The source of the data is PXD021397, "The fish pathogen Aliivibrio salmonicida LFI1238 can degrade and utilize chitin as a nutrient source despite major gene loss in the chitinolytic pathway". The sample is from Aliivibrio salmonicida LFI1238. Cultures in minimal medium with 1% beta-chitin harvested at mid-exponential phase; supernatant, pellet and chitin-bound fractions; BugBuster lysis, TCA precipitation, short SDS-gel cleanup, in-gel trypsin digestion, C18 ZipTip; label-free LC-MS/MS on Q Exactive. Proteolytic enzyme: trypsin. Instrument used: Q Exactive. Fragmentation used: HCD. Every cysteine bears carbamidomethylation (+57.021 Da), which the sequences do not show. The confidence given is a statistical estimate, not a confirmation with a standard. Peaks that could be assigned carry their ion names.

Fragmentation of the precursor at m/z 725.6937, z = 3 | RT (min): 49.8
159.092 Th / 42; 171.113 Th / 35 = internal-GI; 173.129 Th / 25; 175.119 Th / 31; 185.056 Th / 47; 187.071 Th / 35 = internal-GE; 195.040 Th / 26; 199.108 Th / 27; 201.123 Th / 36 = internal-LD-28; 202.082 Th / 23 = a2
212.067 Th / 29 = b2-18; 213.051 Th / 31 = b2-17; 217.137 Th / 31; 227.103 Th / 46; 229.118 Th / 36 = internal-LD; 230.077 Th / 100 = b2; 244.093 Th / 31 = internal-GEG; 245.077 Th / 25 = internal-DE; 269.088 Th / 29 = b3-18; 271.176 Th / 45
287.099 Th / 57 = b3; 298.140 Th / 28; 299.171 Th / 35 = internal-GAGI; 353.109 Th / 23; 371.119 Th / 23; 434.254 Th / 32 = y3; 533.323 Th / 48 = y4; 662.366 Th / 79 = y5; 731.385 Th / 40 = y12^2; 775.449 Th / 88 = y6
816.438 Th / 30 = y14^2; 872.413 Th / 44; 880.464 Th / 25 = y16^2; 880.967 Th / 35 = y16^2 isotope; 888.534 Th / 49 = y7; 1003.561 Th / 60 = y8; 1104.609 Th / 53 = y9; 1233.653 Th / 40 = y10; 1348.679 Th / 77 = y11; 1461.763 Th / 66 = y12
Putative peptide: DNGEGAGILDETDIIEVMRK, 99%
Formula: C90H151N25O35S; Organism: Aliivibrio salmonicida; Residues whose order the peaks leave open: D1-N2, G5-A6, G7-I8, M18-K20